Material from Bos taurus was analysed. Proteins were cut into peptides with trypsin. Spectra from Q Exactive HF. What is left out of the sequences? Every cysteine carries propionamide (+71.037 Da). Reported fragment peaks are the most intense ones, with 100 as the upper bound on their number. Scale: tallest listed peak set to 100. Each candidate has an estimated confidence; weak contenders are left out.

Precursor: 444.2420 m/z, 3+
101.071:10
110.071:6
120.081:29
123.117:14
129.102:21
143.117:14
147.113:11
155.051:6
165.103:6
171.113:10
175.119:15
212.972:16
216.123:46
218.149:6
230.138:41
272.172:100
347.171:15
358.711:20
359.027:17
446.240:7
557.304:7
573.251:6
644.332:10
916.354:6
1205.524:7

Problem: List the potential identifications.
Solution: FQAVQISGLDPR, probability 0.99

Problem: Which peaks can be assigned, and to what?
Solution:
* 175.12 = y1
* 272.17 = y2
* 557.30 = y5
* 644.33 = y6
* 347.17 = b3
* 446.24 = b4
* 143.12 = internal-AV-28
* 171.11 = internal-AV
* 101.07 = immonium Q
* 120.08 = immonium F

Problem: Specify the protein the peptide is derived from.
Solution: Peptide deformylase (PDF, F1N5S7), residues 186 to 197.

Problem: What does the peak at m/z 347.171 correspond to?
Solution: The annotation at m/z 347.171 is b3, which stands for the first 3 residues (FQA), charge 1+.